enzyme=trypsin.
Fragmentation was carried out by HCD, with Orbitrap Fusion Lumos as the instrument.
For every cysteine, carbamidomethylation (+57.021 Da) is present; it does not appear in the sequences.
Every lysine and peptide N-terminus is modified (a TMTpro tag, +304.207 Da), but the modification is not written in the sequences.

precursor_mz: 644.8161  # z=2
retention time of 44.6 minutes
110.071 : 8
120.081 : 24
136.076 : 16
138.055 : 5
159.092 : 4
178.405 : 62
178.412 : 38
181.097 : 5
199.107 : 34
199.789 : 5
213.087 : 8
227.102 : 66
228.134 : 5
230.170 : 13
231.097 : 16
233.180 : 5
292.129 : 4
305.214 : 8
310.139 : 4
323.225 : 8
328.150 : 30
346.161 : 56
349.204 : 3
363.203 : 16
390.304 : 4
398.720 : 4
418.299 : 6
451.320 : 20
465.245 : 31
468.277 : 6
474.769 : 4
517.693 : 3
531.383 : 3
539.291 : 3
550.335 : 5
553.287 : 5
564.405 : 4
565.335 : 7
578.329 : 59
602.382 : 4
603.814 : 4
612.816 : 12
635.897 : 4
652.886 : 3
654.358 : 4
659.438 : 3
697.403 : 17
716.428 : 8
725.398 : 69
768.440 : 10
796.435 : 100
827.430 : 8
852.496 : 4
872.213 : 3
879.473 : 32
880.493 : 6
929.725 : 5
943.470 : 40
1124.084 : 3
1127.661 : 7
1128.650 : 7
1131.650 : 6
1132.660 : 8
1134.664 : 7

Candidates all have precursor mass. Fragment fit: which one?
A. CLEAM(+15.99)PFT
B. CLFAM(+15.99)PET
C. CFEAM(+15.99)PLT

B - CLFAM(+15.99)PET.

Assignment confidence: 98%
Explained peaks:
* 796.435 = b4+
* 725.398 = b3+
* 227.102 = internal PE
* 578.329 = b2+
* 346.161 = y3+
* 943.470 = b5+
* 199.107 = internal PE-CO
* 879.473 = b5-CH4SO+
* 465.245 = b1+
* 328.150 = y3-H2O+
* 120.081 = imm F
* 697.403 = a3+
* 231.097 = y2-H2O+
* 612.816 = parent-CH4SO++
* 768.440 = a4+
* 305.214 = cleaved tag
* 550.335 = a2+